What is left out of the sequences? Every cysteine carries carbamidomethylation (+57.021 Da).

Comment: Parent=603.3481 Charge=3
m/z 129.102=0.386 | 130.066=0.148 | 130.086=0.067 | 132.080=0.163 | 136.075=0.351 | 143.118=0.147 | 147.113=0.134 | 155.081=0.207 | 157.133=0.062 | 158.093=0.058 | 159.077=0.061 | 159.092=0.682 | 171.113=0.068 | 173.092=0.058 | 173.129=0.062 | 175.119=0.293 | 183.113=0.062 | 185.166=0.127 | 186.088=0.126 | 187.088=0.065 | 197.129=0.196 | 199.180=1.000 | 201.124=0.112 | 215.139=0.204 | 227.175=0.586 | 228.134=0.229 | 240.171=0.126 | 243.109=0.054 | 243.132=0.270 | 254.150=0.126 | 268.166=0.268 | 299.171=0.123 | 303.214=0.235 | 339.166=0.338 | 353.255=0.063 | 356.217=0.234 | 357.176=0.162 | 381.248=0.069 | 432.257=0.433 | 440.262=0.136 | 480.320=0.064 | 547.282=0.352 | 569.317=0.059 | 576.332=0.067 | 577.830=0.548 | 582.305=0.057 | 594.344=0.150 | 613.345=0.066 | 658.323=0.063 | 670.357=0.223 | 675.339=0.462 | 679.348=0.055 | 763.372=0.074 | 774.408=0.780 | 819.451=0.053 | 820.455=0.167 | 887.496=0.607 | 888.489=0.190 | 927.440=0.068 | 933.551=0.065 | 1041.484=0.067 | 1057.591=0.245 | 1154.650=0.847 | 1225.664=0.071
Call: LLELNAPGIIVQN(+0.98)EKR [almost certain]
Precursor error: +1.2 ppm | Explained intensity: 66% | Bonds covered: 12 of 15 | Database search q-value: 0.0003 | Protein match: DNA-directed RNA polymerase subunit beta' (rpoC, Q8DS47)
Annotated peaks:
m/z 129.102=0.386 [?] | 130.066=0.148 [?] | 130.086=0.067 [?] | 132.080=0.163 [?] | 136.075=0.351 [?] | 143.118=0.147 [int GI-CO] | 147.113=0.134 [?] | 155.081=0.207 [int PG] | 157.133=0.062 [?] | 158.093=0.058 [y1-NH3] | 159.077=0.061 [?] | 159.092=0.682 [?] | 171.113=0.068 [int GI] | 173.092=0.058 [?] | 173.129=0.062 [?] | 175.119=0.293 [y1] | 183.113=0.062 [?] | 185.166=0.127 [?] | 186.088=0.126 [int NA] | 187.088=0.065 [?] | 197.129=0.196 [?] | 199.180=1.000 [a2] | 201.124=0.112 [?] | 215.139=0.204 [int LE-CO] | 227.175=0.586 [b2] | 228.134=0.229 [int LN] | 240.171=0.126 [?] | 243.109=0.054 [?] | 243.132=0.270 [int LE] | 254.150=0.126 [?] | 268.166=0.268 [int PGI] | 299.171=0.123 [int LNA] | 303.214=0.235 [y2] | 339.166=0.338 [int ELN-H2O] | 353.255=0.063 [?] | 356.217=0.234 [b3] | 357.176=0.162 [int ELN] | 381.248=0.069 [int PGII] | 432.257=0.433 [y3] | 440.262=0.136 [?] | 480.320=0.064 [int PGIIV] | 547.282=0.352 [y4] | 569.317=0.059 [y10-NH3++] | 576.332=0.067 [?] | 577.830=0.548 [y10++] | 582.305=0.057 [?] | 594.344=0.150 [?] | 613.345=0.066 [y11++] | 658.323=0.063 [?] | 670.357=0.223 [?] | 675.339=0.462 [y5] | 679.348=0.055 [?] | 763.372=0.074 [?] | 774.408=0.780 [y6] | 819.451=0.053 [?] | 820.455=0.167 [?] | 887.496=0.607 [y7] | 888.489=0.190 [?] | 927.440=0.068 [?] | 933.551=0.065 [?] | 1041.484=0.067 [?] | 1057.591=0.245 [y9] | 1154.650=0.847 [y10] | 1225.664=0.071 [?]

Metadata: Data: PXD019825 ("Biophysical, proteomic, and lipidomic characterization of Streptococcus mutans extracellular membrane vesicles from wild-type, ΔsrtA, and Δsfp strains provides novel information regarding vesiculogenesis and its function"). Organism(s): Streptococcus mutans serotype C. Recorded for this sample: material: cytoplasmic membrane; medium: Terleckyj defined medium; genotype: srtA deletion. Digested with trypsin. Instrument of acquisition: Q Exactive HF.